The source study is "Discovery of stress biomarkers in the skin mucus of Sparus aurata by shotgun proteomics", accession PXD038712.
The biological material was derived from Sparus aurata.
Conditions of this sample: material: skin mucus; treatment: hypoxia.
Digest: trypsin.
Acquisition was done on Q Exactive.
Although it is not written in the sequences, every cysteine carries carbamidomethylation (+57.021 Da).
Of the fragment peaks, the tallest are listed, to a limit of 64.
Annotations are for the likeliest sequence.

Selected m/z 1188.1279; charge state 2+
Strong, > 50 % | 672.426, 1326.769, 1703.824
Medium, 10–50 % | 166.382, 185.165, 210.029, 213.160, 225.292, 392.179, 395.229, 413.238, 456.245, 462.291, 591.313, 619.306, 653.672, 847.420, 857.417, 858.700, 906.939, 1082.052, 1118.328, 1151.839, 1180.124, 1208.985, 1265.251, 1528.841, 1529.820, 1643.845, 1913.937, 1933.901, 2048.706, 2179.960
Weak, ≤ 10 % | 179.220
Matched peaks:
mz,ion
185.165,a(2)
213.160,b(2)
392.179,internal-DYL
413.238,internal-PITT
456.245,b(4)
462.291,y(4)
591.313,a(5)
619.306,b(5)
672.426,y(6)
847.420,b(7)
1082.052,y(20)++
1326.769,y(13)
1528.841,y(15)
1643.845,y(16)
1703.824,b(16)
1913.937,b(18)
Proposed sequence: IVQDYLDSDPSGRSGIPITTIK (0.90)
PTMs: none | Mass error: +1.4 ppm | Protein: Scinderin like a (scinla, A0A671V506) | Protein positions: 666-687